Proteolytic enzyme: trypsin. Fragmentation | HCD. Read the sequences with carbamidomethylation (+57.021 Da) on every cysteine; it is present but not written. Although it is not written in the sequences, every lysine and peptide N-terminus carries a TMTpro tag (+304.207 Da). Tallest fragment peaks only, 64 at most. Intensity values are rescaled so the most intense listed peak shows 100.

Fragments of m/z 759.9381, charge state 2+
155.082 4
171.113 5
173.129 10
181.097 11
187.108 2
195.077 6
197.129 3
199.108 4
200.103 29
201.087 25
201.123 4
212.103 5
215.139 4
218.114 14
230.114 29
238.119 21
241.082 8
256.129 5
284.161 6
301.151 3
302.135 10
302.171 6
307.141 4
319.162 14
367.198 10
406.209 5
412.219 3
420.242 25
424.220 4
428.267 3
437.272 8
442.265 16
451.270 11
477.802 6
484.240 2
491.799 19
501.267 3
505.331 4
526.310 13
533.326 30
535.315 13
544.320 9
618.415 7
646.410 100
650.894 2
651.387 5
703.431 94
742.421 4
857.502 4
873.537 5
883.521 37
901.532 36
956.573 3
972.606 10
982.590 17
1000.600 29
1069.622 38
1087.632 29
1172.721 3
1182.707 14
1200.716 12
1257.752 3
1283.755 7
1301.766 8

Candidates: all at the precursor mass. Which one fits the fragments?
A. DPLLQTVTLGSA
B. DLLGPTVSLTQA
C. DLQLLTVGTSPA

Chosen: B (DLLGPTVSLTQA). b and y ions with a match: 1 for A, 11 for B and 3 for C.

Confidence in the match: almost certain
Assignments: y2 218.114, y3 319.162, b1 420.242, b2 533.326, b3 646.410, b4 703.431, b6 901.532, b7 1000.600, b8 1087.632, b9 1200.716, b10 1301.766, y2-H2O 200.103, y2-NH3 201.087, y3-H2O 301.151, y3-NH3 302.135, y5-H2O 501.267, b6-H2O 883.521, b7-H2O 982.590, b8-H2O 1069.622, b9-H2O 1182.707, b10-H2O 1283.755, a2 505.331, a3 618.415, a6 873.537, a7 972.606, a9 1172.721, GP internal 155.082, LG internal 171.113, TV-CO internal 173.129, PT-H2O internal 181.097, VS internal 187.108, LT-H2O internal 197.129, PT internal 199.108, TV internal 201.123, TQ-H2O internal 212.103, LT internal 215.139, TQ internal 230.114, GPT-H2O internal 238.119, GPT internal 256.129, SLT-H2O internal 284.161, SLT internal 302.171